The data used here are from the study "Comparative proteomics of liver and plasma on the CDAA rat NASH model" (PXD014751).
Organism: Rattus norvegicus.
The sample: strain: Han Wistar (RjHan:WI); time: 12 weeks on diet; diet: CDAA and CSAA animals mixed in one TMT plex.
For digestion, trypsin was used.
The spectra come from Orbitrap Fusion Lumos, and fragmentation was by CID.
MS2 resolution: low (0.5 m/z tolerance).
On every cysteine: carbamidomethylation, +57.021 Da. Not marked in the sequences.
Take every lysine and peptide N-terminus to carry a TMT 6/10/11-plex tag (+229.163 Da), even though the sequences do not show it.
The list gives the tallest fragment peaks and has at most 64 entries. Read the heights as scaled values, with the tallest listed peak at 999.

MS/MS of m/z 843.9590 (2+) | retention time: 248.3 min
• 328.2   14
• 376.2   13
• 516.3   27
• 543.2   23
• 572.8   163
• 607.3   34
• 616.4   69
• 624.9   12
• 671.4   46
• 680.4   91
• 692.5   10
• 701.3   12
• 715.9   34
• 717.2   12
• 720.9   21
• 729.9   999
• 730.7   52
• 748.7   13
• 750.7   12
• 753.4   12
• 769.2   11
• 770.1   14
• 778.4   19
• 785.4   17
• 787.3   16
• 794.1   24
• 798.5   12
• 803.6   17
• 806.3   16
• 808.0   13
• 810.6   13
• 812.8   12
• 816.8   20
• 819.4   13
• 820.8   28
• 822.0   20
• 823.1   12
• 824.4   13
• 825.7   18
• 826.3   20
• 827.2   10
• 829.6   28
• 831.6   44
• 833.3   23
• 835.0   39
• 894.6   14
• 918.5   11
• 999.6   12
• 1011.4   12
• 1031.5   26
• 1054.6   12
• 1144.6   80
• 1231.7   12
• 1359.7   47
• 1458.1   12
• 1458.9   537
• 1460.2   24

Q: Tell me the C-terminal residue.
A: Leucine or isoleucine, L/I.

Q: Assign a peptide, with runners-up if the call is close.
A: APEEFDLLSQVPL
Posterior probability: 99%
Also possible: none close

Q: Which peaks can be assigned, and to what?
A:
543.2	y5
1144.6	b8
1359.7	b10 +SQ
1458.9	b11 +V
835.0	parent-H2O^2+